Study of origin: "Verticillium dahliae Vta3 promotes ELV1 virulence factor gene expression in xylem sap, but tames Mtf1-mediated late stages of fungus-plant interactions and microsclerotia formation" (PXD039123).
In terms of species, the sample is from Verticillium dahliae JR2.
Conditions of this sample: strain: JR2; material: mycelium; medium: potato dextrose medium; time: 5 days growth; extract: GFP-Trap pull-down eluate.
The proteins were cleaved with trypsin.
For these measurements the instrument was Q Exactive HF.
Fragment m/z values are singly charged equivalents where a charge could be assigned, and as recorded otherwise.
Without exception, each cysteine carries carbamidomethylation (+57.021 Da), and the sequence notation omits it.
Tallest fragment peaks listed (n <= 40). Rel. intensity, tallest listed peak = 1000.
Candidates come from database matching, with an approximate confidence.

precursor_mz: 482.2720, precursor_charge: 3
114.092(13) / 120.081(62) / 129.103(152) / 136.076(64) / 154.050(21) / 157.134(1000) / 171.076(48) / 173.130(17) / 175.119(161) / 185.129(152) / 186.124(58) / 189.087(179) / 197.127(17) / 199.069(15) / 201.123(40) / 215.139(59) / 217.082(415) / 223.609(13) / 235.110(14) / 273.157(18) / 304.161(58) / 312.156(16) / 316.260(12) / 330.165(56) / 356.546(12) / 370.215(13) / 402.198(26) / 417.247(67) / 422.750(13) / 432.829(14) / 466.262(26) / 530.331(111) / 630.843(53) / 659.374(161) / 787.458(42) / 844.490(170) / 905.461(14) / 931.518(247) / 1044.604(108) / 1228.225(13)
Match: AISELSGKEILER - 99%
Calculated monoisotopic mass: 1443.7933 Da; Error: +0.6 ppm; Cleavages seen: 10 of 12; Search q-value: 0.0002; Species: Verticillium dahliae; Order taken from the database: A1-I2, S3-E4
Marked peaks: y1+ (175.119) | y2+ (304.161) | y3+ (417.247) | y4+ (530.331) | y5+ (659.374) | y6+ (787.458) | y7+ (844.490) | y7++ (422.750) | y8+ (931.518) | y8++ (466.262) | y9+ (1044.604) | y11++ (630.843) | b2+ (185.129) | a2+ (157.134) | IS-CO internal (173.130) | GK internal (186.124) | SE-CO internal (189.087) | SE-H2O internal (199.069) | IS internal (201.123) | SE internal (217.082) | SGK internal (273.157) | ISE-H2O internal (312.156) | ISE internal (330.165) | SGKE internal (402.198)